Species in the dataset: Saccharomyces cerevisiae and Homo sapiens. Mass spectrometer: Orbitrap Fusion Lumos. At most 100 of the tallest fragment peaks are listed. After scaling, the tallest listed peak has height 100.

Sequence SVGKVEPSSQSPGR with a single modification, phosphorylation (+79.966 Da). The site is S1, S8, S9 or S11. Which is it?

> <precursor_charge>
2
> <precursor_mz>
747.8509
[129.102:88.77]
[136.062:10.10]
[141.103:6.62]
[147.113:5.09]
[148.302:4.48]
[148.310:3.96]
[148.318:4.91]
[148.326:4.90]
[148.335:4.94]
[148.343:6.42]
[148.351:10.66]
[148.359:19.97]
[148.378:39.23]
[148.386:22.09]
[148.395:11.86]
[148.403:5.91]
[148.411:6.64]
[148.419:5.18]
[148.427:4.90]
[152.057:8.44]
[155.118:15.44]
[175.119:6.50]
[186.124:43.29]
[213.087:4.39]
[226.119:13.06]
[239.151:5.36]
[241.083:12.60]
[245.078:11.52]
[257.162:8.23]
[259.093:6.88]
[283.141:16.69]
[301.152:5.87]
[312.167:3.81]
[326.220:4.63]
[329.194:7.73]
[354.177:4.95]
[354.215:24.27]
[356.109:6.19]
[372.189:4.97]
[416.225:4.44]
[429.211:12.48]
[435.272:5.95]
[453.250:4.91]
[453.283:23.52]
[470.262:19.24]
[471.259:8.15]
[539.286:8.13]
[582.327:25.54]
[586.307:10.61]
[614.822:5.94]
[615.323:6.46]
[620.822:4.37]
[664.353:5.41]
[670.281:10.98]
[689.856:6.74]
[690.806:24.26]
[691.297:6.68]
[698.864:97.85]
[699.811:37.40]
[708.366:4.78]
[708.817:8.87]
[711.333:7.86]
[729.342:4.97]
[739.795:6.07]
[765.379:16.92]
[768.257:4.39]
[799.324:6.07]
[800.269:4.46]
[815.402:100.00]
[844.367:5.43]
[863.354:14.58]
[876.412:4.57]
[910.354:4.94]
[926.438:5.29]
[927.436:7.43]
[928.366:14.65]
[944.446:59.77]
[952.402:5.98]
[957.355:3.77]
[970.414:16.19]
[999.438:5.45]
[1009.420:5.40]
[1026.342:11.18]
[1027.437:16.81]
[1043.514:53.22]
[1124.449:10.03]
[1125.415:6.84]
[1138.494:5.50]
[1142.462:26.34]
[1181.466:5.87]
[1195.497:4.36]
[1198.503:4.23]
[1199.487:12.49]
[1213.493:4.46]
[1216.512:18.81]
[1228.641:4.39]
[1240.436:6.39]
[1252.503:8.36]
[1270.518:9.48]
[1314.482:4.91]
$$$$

Placement on S1 fits y8 at 815.402, y9 at 944.446 and y10 at 1043.514; placement on S8 does not. For y8 at 815.402, y9 at 944.446 and y10 at 1043.514, S1 gives a match and placement on S9 gives none. Judged by y8 at 815.402, y9 at 944.446 and y10 at 1043.514, the fit is to S1 and not to S11. The site of modification is S1; the peptide is S[+79.9663]VGKVEPSSQSPGR.

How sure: 99%
Labelled peaks: 175.119 is y1, 226.119 is b3-H3PO4, 312.167 is y3-NH3, 329.194 is y3, 354.215 is b4-H3PO4, 416.225 is y4, 453.283 is b5-H3PO4, 582.327 is b6-H3PO4, 586.307 is y11^2+, 614.822 is y12^2+, 615.323 is y12^2+ isotope, 664.353 is y13^2+, 698.864 is precursor-H3PO4^2+, 815.402 is y8, 926.438 is y9-H2O, 944.446 is y9, 1043.514 is y10, 1228.641 is y12